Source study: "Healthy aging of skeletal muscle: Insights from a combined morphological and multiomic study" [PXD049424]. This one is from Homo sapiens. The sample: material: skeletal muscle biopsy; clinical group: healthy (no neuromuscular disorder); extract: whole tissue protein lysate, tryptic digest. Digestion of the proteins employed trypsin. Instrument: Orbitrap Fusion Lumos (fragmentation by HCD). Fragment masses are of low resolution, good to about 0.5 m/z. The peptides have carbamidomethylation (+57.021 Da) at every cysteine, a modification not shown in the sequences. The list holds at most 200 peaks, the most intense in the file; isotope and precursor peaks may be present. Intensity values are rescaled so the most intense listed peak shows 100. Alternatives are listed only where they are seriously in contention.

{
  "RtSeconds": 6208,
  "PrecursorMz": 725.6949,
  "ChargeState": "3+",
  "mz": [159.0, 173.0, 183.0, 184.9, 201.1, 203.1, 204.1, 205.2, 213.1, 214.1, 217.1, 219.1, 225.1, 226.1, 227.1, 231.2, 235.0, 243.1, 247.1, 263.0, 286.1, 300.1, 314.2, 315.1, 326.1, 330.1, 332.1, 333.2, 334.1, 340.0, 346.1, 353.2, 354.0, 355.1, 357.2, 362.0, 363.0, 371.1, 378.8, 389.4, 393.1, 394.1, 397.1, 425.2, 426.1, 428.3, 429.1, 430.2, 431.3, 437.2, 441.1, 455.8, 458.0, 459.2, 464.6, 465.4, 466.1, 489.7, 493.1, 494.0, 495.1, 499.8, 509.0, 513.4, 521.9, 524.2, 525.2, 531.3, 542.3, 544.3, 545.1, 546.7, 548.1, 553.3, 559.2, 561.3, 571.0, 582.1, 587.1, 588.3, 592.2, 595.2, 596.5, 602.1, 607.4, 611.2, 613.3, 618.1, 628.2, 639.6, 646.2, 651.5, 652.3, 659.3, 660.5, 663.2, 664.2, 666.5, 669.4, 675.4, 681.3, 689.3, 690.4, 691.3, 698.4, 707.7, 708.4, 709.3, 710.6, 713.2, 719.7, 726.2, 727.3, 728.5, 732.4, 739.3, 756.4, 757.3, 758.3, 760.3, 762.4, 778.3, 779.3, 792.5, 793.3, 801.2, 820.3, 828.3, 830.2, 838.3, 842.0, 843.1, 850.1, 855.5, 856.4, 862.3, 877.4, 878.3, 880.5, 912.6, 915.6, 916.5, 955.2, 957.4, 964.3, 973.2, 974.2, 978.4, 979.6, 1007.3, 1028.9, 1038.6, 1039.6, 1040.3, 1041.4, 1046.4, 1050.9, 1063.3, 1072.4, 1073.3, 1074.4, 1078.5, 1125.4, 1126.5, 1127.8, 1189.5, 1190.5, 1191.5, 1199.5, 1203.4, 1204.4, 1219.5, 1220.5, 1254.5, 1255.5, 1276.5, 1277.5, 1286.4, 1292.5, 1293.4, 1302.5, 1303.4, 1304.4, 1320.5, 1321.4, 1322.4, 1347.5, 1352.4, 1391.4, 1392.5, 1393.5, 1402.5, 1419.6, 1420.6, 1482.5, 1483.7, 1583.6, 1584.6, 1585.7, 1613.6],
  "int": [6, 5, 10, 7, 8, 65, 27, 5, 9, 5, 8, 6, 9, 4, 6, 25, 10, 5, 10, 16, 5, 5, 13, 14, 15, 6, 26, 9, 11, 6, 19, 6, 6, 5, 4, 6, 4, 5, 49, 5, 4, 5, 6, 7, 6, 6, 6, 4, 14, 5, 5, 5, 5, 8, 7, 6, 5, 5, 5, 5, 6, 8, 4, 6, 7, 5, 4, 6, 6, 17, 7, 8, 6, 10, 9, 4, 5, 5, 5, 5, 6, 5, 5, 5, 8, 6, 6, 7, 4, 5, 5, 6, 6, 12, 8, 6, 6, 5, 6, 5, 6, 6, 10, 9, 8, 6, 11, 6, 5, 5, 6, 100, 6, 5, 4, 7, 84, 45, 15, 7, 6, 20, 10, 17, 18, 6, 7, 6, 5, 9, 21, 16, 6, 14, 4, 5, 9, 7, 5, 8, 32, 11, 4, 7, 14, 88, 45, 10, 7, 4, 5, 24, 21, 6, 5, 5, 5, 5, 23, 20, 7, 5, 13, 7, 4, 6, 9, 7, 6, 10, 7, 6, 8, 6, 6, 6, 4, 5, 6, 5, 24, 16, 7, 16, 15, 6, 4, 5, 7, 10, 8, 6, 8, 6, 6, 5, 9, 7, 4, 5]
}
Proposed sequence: VMDFVTDLEFTVPDLVQGK with a sodium ion in place of a proton (+21.982 Da); the site is not settled [0.90]
Protein match: Titin (TTN, Q8WZ42)
Observed mass: 2174.063 Da
Marked peaks: 203.1 (a_2+), 213.1 (b_2-H2O+), 231.2 (b_2+), 314.2 (y_3-H2O+), 315.1 (y_3-NH3+), 332.1 (y_3+), 346.1 (b_3+), 378.8 (y_7++), 431.3 (y_4+), 493.1 (b_4+), 544.3 (y_5+), 545.1 (y_5+ isotope), 592.2 (b_5+), 659.3 (y_6+), 756.4 (y_7+), 757.3 (y_7+ isotope), 792.5 (y_14++), 842.0 (y_15++), 855.5 (y_8+), 856.4 (y_8+ isotope), 915.6 (y_16++), 973.2 (y_17++), 1038.6 (y_18++), 1072.4 (b_9+), 1073.3 (b_9+ isotope), 1219.5 (b_10+), 1302.5 (b_11-H2O+), 1303.4 (b_11-H2O+ isotope), 1320.5 (b_11+), 1321.4 (b_11+ isotope), 1419.6 (b_12+), 1420.6 (b_12+ isotope), 1583.6 (y_14+), 1584.6 (y_14+ isotope)